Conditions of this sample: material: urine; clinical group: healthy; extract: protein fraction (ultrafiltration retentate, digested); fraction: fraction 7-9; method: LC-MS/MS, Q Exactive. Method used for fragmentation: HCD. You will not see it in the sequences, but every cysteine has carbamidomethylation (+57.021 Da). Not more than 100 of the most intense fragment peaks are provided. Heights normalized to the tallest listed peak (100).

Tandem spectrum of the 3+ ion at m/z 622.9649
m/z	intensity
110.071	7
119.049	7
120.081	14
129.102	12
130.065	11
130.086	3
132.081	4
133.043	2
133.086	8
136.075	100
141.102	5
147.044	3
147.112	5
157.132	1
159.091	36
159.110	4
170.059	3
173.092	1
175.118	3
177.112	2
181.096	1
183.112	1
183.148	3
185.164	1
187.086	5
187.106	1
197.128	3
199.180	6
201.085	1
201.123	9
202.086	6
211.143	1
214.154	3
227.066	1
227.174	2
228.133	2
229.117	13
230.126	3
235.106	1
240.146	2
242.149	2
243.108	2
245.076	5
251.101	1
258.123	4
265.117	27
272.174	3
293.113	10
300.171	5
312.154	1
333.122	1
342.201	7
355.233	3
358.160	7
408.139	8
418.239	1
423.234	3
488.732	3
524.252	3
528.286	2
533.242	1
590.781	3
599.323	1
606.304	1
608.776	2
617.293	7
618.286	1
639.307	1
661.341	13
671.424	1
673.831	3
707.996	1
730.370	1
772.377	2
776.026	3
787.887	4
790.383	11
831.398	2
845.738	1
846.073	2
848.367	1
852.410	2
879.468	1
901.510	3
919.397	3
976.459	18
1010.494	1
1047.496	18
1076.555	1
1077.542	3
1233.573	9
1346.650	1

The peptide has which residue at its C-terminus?
Lysine [K].

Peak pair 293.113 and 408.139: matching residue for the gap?
The difference is 115.026, which corresponds to aspartate (D), residue mass 115.027.

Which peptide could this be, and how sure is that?
YEDLLWAWEGWRDK
Posterior probability: 99%

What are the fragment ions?
y1-H2O	129.102
y1-NH3	130.086
Imm-Y	136.075
y1	147.112
Imm-W	159.091
int(LL-CO)	199.180
int(DL-CO)	201.123
int(ED-H2O)	227.066
int(LL)	227.174
int(DL)	229.117
int(WA-CO)	230.126
int(ED)	245.076
int(WA)	258.123
a2	265.117
int(LW-CO)	272.174
b2	293.113
int(LW)	300.171
int(DLL)	342.201
int(EDL)	358.160
b3	408.139
y3	418.239
y7++	488.732
y8++	524.252
y9-NH3++	608.776
y9++	617.293
y5	661.341
y10++	673.831
y11++	730.370
y6-H2O	772.377
y12++	787.887
y6	790.383
y13++	852.410
y7	976.459
y8	1047.496
y9	1233.573
y10	1346.650